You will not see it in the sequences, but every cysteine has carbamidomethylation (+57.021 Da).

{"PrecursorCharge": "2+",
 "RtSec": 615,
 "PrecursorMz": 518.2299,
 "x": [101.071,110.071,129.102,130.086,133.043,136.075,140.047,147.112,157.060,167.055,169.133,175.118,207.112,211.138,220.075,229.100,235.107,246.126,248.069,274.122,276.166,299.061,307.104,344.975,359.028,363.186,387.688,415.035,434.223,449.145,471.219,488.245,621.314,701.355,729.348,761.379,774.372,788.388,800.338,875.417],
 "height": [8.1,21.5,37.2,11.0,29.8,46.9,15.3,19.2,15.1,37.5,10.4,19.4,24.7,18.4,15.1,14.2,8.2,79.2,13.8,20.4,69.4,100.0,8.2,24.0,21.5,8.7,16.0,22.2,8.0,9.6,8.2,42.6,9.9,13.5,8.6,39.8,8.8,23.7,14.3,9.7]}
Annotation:
- y1 +R, 175.118
- y2 +T, 276.166
- y4 +PD, 488.245
- y6 +NV, 701.355
- y7 +S, 788.388
- y8 +S, 875.417
- b2 +CS, 248.069
- b4 +SN, 449.145
- y4-NH3, 471.219
- a1, 133.043
- a2, 220.075
- a3, 307.104
Sequence: CSSNVPDTR
Match probability: 99%
Elemental formula: C39H66N14O17S | Error: +0.1 ppm | Intensity explained: 28% | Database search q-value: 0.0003 | From protein: A disintegrin and metalloproteinase with thrombospondin motifs 16-like (LOC116307800, A0A6P8J221) | Protein positions: 626-634 | Residues whose order the peaks leave open: P6-D7

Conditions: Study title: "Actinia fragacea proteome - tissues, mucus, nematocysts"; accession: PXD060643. Biological source: Actinia fragacea. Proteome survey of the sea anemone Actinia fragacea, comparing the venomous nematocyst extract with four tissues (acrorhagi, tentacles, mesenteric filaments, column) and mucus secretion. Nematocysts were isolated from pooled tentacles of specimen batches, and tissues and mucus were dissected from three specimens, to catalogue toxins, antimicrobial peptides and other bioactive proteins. Sample details: material: nematocysts; extract: SDT buffer protein extract, trypsin digest. The protein sample was treated with trypsin for digestion. MS/MS acquired on Q Exactive HF.